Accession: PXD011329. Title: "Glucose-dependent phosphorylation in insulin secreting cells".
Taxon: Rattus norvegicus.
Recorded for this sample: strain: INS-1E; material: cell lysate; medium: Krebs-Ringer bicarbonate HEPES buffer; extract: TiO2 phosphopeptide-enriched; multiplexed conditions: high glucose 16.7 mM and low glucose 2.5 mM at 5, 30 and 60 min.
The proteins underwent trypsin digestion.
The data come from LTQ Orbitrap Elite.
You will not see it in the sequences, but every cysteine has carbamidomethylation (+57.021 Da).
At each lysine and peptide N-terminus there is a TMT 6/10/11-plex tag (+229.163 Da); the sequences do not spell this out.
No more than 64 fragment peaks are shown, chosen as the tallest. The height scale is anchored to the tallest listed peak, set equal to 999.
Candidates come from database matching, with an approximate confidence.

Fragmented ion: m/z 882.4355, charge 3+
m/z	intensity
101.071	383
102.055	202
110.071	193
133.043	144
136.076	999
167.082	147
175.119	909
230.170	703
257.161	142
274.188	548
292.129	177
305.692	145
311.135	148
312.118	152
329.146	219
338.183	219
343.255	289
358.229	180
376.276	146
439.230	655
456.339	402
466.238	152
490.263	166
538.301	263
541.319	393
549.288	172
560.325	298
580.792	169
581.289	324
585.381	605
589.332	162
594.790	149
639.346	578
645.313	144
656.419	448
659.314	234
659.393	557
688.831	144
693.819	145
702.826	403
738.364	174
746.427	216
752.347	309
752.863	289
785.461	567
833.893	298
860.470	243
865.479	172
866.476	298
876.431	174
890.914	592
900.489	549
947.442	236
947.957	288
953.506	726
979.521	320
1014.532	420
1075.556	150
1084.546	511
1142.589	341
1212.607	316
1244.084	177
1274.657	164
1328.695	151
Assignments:
175.119: y1 +R
274.188: y2 +V
490.263: y4 +SE
589.332: y5 +V
865.479: y7 +LY
979.521: y8 +N
1142.589: y9 +Y
1328.695: y11 +SV
466.238: b6(2+)
594.790: b8(2+) +QE
659.314: b9(2+) +E
702.826: b10(2+) +S
833.893: b12(2+) +VY
890.914: b13(2+) +N
257.161: y2-NH3
693.819: b10-H2O(2+)
876.431: prec-H2O(3+)
101.071: imm Q
102.055: imm E
136.076: imm Y
230.170: whole tag
Peptide candidates:
  SAEREEQEESVYNLYVSEVR, probability 0.99
Modifications: only the fixed ones | Intensity explained: 36% | Bonds covered: 11 of 19 | Protein: Dystonin (Dst, A0A8I5ZQD4) | Precursor neutral mass: 2644.285 Da